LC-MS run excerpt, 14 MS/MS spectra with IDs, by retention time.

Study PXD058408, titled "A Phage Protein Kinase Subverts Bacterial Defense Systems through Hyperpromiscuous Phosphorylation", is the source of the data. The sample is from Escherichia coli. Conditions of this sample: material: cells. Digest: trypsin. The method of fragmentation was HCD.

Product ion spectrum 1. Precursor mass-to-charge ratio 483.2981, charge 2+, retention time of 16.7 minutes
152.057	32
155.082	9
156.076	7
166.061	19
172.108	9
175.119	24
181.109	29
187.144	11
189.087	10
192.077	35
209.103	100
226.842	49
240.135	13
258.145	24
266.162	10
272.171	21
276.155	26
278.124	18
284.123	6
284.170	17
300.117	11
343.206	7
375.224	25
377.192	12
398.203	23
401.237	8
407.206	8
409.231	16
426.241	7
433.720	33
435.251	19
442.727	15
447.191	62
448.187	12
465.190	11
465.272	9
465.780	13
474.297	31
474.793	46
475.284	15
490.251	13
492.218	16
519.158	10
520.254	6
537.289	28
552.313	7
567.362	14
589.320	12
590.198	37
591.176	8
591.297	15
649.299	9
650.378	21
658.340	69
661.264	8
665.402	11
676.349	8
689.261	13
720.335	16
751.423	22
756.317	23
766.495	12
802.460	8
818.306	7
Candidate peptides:
#1 QAAKGLIHK - 0.90
PTMs: none
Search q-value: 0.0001
Neutral mass: 964.582 Da
Order not shown by the fragments: Q1-A2, A3-K4, G5-I7, H8-K9
Assignments: 474.793 p-NH3++, 474.297 p-H2O++, 284.170 y2, 567.362 y5, 766.495 y7, 665.402 b7-NH3, 266.162 y2-H2O, 172.108 a2, 802.460 b8-NH3, 401.237 b8-H2O++, 552.313 b6-NH3

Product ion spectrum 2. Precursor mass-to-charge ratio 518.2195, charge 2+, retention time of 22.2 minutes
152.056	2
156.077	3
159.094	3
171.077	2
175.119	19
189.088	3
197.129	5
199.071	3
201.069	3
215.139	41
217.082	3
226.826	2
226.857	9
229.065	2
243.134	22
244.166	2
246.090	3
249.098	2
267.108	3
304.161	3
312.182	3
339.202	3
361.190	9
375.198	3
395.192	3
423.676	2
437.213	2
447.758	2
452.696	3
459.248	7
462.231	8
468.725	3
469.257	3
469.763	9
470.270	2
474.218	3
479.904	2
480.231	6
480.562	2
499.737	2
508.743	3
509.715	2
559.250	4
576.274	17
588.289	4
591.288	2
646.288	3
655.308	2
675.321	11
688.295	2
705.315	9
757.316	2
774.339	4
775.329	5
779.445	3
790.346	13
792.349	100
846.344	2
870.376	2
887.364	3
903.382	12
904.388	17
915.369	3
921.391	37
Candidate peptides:
#1 MNDSEFHR - 0.99
PTMs: none
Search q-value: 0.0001
Neutral mass: 1034.424 Da
Order not shown by the fragments: none
Assignments: 175.119 y1, 904.388 y7, 790.346 y6, 675.321 y5, 459.248 y3, 588.289 y4, 887.364 y7-NH3, 312.182 y2, 452.696 y7++, 246.090 b2, 229.065 b2-NH3, 509.715 p-NH3++

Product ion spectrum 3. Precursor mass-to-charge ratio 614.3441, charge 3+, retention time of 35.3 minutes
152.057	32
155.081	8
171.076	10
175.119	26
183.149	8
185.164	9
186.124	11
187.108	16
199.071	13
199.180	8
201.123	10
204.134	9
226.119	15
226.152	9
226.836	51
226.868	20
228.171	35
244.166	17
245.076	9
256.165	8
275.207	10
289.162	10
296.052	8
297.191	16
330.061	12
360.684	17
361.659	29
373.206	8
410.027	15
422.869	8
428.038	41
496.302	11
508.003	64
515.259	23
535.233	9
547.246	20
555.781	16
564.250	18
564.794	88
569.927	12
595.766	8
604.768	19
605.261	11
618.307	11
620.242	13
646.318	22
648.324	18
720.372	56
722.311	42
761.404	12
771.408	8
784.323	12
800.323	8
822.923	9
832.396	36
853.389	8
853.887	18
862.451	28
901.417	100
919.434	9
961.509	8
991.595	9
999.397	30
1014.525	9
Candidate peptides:
#1 GKVKPNQQVTIIDSEGK - 0.90
PTMs: none
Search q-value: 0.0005
Neutral mass: 1840.010 Da
Order not shown by the fragments: G1-K2, V3-V9, D13-E15, G16-K17
Assignments: 862.451 y8, 648.324 y6, 187.108 y2-NH3, 761.404 y7, 186.124 b2, 535.233 y5, 204.134 y2

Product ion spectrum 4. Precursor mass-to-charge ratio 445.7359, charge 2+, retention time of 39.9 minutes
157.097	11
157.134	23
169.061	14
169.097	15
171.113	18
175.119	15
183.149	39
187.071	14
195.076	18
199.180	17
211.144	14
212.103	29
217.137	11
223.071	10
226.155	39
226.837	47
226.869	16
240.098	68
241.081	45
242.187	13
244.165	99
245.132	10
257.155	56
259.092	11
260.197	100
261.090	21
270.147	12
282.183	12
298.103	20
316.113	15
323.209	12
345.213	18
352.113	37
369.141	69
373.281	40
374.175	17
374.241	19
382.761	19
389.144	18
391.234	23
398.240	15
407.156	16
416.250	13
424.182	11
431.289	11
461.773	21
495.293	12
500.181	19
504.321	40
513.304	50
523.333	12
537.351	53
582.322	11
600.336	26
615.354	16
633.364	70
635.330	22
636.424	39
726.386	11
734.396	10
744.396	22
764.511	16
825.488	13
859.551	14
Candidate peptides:
#1 EQEMIIK - 0.99
PTMs: none
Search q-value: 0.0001
Neutral mass: 889.457 Da
Order not shown by the fragments: E1-Q2, I6-K7
Assignments: 260.197 y2, 633.364 y5, 369.141 b3-H2O, 240.098 b2-H2O, 241.081 b2-NH3, 504.321 y4, 373.281 y3, 744.396 y6-NH3, 500.181 b4-H2O, 374.175 int(EMI), 615.354 y5-H2O, 242.187 y2-H2O

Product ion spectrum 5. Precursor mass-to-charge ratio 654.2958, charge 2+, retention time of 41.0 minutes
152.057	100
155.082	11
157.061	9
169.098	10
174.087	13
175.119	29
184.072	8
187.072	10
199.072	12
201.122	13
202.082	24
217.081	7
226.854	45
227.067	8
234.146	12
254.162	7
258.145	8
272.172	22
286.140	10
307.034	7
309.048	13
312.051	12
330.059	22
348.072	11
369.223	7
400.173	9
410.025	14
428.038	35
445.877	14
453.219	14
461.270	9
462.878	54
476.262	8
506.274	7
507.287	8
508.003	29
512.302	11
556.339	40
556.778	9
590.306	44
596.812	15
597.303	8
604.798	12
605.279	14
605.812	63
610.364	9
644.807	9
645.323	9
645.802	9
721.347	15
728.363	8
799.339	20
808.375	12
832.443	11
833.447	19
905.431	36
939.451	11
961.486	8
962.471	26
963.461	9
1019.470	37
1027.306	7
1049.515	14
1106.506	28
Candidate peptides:
#1 NSSGGPSMGGPGFR - 0.99
PTMs: none
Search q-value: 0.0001
Neutral mass: 1306.577 Da
Order not shown by the fragments: N1-S2, P11-F13
Assignments: 590.306 y6, 1019.470 y11, 905.431 y9, 175.119 y1, 1106.506 y12, 202.082 b2, 721.347 y7, 453.219 y9++, 174.087 a2, 808.375 y8, 184.072 b2-H2O, 476.262 y4

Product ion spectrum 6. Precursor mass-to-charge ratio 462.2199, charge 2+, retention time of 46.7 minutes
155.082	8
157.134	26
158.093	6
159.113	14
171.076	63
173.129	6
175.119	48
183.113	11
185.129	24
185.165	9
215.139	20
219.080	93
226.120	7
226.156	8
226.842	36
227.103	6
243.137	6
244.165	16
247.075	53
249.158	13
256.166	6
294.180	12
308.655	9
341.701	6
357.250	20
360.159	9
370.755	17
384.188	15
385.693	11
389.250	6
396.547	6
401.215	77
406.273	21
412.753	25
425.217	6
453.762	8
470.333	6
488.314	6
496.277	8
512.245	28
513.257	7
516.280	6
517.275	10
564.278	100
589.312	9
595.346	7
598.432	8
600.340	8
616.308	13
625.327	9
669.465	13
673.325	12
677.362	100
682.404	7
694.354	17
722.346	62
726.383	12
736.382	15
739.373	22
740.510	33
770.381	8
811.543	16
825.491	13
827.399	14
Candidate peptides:
#1 DMLYPER - 0.95
PTMs: none
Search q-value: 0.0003
Neutral mass: 922.425 Da
Order not shown by the fragments: D1-M2, P5-E6
Assignments: 677.362 y5, 564.278 y4, 219.080 a2, 401.215 y3, 247.075 b2, 175.119 y1, 384.188 y3-NH3, 360.159 b3, 158.093 y1-NH3
Probably mixed in: LAAAKLPIK (2+), giving 185.129 b2, 256.166 b3, 357.250 y3, 470.333 y4, 598.432 y5, 669.465 y6, 811.543 y8

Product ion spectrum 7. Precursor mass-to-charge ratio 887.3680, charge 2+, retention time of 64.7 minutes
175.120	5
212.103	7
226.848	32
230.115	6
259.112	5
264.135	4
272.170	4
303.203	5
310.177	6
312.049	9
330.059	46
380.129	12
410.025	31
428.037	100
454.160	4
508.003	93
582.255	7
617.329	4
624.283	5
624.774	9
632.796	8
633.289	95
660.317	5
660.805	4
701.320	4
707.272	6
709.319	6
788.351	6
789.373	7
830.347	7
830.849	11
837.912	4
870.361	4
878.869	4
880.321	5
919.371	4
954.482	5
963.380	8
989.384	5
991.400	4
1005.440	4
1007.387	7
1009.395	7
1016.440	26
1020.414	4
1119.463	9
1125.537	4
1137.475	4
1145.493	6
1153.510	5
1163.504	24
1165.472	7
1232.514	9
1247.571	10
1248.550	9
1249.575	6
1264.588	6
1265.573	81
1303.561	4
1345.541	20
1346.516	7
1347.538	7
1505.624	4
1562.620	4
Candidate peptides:
#1 NPGSDASEPMSFEDYK - 0.90
PTMs: none
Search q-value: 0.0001
Neutral mass: 1772.721 Da
Order not shown by the fragments: S4-D5, F12-D14, Y15-K16
Assignments: 1016.440 y8, 830.849 y15++ M+1, 1232.514 y10, 830.347 y15++, 212.103 b2, 788.351 y6, 1145.493 y9, 310.177 y2, 1505.624 y13, 1303.561 y11, 878.869 p-NH3++, 454.160 b5-NH3, 1562.620 y14, 919.371 y7, 701.320 y5

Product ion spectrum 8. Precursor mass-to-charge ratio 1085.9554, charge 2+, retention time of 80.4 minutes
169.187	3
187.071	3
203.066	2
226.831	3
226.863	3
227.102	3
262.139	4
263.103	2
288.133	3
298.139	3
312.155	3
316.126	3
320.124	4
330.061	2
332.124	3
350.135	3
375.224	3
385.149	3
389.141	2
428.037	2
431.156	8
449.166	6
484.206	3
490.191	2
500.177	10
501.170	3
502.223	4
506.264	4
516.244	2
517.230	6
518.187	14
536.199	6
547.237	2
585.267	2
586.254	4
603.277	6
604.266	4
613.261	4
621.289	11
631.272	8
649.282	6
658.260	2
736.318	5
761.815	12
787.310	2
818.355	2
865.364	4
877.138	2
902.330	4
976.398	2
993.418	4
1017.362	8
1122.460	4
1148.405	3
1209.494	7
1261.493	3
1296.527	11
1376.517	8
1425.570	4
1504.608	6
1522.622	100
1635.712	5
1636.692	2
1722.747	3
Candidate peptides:
#1 EGFDSLPESSEQEDDMLDK - 0.99
PTMs: none
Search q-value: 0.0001
Neutral mass: 2169.896 Da
Order not shown by the fragments: E1-G2, F3-D4, D18-K19
Assignments: 1522.622 y13, 518.187 b5-H2O, 761.815 y13++, 621.289 y5, 1296.527 y11, 631.272 b6-H2O, 431.156 b4-H2O, 1209.494 y10, 1504.608 y13-H2O, 649.282 b6, 603.277 y5-H2O, 449.166 b4, 536.199 b5, 736.318 y6, 1635.712 y14, 1425.570 y12, 993.418 y8, 604.266 y5-NH3, 865.364 y7, 262.139 y2, 506.264 y4, 1122.460 y9, 320.124 int(GFD), 316.126 b3-H2O, 332.124 int(FDS-H2O), 227.102 int(PE), 187.071 b2, 375.224 y3, 1722.747 y15, 350.135 int(FDS), 976.398 y8-NH3, 263.103 int(FD), 203.066 int(DS), 818.355 y14++

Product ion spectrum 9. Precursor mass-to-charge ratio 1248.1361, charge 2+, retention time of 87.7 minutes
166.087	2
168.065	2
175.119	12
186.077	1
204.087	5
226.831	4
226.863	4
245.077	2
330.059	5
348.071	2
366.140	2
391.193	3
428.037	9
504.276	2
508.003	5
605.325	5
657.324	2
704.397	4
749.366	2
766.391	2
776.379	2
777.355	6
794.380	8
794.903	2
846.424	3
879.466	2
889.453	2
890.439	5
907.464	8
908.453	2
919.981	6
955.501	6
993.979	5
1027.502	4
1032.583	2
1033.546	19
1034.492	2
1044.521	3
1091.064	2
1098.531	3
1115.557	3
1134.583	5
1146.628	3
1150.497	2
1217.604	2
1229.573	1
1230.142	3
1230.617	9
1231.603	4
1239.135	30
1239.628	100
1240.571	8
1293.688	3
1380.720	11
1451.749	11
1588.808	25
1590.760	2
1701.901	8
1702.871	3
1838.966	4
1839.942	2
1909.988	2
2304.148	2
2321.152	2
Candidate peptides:
#1 QVSDGVAHIHASFNNTIVTITDR - 0.99
PTMs: none
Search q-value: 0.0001
Neutral mass: 2494.258 Da
Order not shown by the fragments: Q1-V2, G5-V6, N15-I17, T21-D22
Assignments: 1239.628 p-NH3++, 1239.135 p-H2O++, 1588.808 y14, 1033.546 y19++, 175.119 y1, 1380.720 y12, 1451.749 y13, 794.380 b8, 1701.901 y15, 907.464 b9, 919.981 y16++, 777.355 b8-NH3, 955.501 y17++, 1134.583 y21++, 605.325 y5, 890.439 b9-NH3, 704.397 y6, 1027.502 b10-NH3, 1838.966 y16, 1044.521 b10, 1098.531 b11-NH3, 391.193 y3, 1115.557 b11, 1146.628 y10, 1293.688 y11, 879.466 a9, 776.379 b8-H2O, 794.903 y14++, 1032.583 y9, 504.276 y4, 766.391 a8, 2304.148 b22-NH3, 889.453 b9-H2O, 1909.988 y17, 1091.064 y20++, 2321.152 b22, 657.324 b7

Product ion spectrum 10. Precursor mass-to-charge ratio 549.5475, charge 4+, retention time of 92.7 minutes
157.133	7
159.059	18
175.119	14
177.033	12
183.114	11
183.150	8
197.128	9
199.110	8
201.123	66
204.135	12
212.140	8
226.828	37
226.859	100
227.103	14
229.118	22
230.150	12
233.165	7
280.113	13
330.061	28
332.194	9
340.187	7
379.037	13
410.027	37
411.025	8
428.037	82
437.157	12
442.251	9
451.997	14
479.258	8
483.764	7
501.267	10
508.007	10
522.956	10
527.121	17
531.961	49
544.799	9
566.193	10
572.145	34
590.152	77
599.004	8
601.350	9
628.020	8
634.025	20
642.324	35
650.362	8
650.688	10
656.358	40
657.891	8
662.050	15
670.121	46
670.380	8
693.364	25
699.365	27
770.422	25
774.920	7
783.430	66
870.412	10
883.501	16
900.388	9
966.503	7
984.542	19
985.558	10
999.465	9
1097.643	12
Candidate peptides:
#1 VEGDTKPELELTLKYFQGK - 0.99
PTMs: none
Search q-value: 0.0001
Neutral mass: 2194.161 Da
Order not shown by the fragments: G3-D4, T5-K6, P7-E8, L9-E10, G18-K19
Assignments: 783.430 y13++, 201.123 a2, 656.358 y17+++, 642.324 y5, 699.365 y18+++, 770.422 y6, 229.118 b2, 984.542 y8, 883.501 y7, 1097.643 y9, 204.135 y2, 332.194 y3, 442.251 y7++, 479.258 y4, 599.004 y15+++, 670.380 y11++, 774.920 y13-NH3++, 340.187 int(PEL), 483.764 y8-H2O++

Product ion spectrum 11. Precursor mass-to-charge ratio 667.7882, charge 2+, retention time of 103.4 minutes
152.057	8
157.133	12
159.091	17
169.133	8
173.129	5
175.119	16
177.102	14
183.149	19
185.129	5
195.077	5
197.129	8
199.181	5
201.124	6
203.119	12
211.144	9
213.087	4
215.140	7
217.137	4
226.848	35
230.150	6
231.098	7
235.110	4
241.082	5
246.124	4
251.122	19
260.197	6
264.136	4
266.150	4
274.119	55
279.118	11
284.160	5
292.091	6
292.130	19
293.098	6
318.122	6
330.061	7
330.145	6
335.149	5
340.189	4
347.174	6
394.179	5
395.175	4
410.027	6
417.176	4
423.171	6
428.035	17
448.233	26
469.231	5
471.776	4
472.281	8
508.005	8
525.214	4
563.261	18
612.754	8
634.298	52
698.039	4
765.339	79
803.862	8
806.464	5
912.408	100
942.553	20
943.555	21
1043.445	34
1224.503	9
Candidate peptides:
#1 GSFMFMADLC[+57.0215]R - 0.99
PTMs: carbamidomethylation on C10
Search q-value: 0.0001
Neutral mass: 1333.562 Da
Order not shown by the fragments: G1-F3
Assignments: 912.408 y7, 765.339 y6, 274.119 b3-H2O, 634.298 y5, 1043.445 y8, 448.233 y3, 292.130 b3, 251.122 int(FM-CO), 563.261 y4, 175.119 y1, 279.118 int(FM), 423.171 b4, 318.122 y2-NH3, 335.149 y2, 395.175 a4, 235.110 int(SF), 264.136 a3

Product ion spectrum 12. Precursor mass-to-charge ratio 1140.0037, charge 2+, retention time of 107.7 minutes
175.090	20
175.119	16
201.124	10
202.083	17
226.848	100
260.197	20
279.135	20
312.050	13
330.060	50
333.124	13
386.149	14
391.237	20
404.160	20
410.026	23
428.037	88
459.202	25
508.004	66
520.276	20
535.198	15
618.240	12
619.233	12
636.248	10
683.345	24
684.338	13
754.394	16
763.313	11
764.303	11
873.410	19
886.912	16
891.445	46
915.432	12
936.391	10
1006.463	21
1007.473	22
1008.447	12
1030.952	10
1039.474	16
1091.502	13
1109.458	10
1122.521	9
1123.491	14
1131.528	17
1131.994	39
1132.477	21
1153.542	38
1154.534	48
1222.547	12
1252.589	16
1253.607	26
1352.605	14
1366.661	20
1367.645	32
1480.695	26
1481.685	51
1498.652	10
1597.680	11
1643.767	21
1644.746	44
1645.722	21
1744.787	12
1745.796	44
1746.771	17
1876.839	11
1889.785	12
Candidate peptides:
#1 AMSNMTYNNVFDHAYEMLK - 0.99
PTMs: none
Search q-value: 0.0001
Neutral mass: 2277.993 Da
Order not shown by the fragments: A1-N4, L18-K19
Assignments: 891.445 y7, 1153.542 y9, 1480.695 y12, 683.345 y5, 1007.473 y8 M+1, 1006.463 y8, 1643.767 y13, 391.237 y3, 175.090 a2, 260.197 y2, 520.276 y4, 1366.661 y11, 404.160 b4, 754.394 y6, 1252.589 y10, 535.198 b5, 386.149 b4-H2O, 333.124 int(MSN), 619.233 b6-NH3, 1744.787 y14, 618.240 b6-H2O, 763.313 b13++, 636.248 b6, 1109.458 b10-NH3

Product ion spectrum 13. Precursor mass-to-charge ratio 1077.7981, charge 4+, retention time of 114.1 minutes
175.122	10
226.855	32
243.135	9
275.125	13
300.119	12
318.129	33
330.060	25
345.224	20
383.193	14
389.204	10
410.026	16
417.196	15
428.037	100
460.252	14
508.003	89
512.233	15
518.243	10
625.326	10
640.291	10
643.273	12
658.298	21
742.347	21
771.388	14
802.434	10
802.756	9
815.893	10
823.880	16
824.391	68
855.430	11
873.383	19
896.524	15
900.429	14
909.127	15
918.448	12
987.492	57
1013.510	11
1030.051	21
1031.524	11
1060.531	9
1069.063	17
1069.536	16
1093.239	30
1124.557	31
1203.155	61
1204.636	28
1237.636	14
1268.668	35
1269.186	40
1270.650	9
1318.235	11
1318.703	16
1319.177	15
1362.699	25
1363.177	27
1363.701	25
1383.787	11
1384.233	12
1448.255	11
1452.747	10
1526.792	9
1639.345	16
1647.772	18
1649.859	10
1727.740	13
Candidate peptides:
#1 TTDVTGTIELPEGVEMVMPGDNIKMVVTLIHPIAMDDGLR - 0.90
PTMs: none
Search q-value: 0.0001
Neutral mass: 4307.163 Da
Order not shown by the fragments: T1-D3, G6-E9, P11-V14, E15-V17, P19-L29, P32-D36, G38-L39
Assignments: 1203.155 y22++, 987.492 y9, 1268.668 y23++, 318.129 b3, 1124.557 y10, 1093.239 y30+++, 658.298 b7-H2O, 345.224 y3, 1639.345 y30++, 417.196 b4, 460.252 y4, 1237.636 y11, 900.429 b9-H2O, 771.388 b8-H2O, 383.193 int(PEGV), 300.119 b3-H2O, 918.448 b9, 1448.255 y26++, 1031.524 b10, 1013.510 b10-H2O, 389.204 a4, 518.243 b5, 175.122 y1, 802.434 y22+++

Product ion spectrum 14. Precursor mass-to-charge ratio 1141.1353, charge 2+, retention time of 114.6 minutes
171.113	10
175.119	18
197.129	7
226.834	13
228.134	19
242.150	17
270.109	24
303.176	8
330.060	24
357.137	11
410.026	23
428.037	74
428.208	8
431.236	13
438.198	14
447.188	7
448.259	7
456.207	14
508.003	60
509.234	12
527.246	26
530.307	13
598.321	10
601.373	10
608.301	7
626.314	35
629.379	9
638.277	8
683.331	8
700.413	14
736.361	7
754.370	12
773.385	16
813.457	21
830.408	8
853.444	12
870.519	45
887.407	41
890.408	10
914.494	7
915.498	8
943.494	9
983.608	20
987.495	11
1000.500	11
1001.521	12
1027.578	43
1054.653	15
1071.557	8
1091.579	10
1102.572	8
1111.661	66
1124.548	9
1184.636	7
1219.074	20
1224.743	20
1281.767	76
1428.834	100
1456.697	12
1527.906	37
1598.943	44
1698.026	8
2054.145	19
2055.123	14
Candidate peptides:
#1 VQPGDSVAVFGLGAIGLAVVQGAR - 0.99
PTMs: none
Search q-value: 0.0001
Neutral mass: 2280.256 Da
Order not shown by the fragments: V1-Q2, P3-S6, G16-L17, G22-A23
Assignments: 1428.834 y15, 1281.767 y14, 1111.661 y12, 870.519 y9, 1598.943 y17, 1027.578 y22++, 1527.906 y16, 527.246 int(PGDSVA), 270.109 int(PGD), 1224.743 y13, 983.608 y10, 228.134 b2, 2054.145 y22, 175.119 y1, 242.150 int(LGA), 1054.653 y11, 700.413 y7, 456.207 int(PGDSV), 431.236 y4, 530.307 y5, 754.370 b8, 853.444 b9, 1000.500 b10, 171.113 int(VA), 629.379 y6, 303.176 y3, 683.331 b7, 1698.026 y18, 736.361 b8-H2O